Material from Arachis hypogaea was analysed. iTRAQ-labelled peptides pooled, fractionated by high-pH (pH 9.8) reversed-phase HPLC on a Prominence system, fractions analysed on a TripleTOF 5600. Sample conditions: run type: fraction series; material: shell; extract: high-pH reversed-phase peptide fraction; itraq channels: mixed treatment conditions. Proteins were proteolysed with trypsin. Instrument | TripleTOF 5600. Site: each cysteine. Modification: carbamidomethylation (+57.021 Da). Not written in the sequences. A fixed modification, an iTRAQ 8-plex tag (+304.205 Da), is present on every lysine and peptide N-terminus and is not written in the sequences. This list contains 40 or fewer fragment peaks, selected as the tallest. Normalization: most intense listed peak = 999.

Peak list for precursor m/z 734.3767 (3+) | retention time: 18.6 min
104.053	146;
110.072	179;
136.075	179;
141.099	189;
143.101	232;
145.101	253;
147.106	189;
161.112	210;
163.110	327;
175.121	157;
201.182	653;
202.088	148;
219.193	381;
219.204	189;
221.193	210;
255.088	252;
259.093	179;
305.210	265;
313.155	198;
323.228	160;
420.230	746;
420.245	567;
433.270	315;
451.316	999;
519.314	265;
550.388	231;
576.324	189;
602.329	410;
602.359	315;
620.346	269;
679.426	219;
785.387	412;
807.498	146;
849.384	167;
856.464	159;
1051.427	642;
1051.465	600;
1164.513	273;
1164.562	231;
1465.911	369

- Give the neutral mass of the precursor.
  2200.108 Da, i.e. (m/z − 1.00728) × 3.

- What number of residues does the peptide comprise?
  It has 14 residues.

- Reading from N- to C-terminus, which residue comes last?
  The residue is lysine (K).

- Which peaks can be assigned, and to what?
  y1 +K at 451.316, y2 +V at 550.388, y3 +E at 679.426, y4 +Q at 807.498, b1 +Q at 433.270, b5 at 849.384, b7 +SD at 1051.465, b8 +L at 1164.513, immonium M at 104.053, intact tag at 305.210

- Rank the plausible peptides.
  QADDDSDLVMQEVK
Certainty: 99%

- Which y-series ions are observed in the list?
  y1, y2, y3 and y4.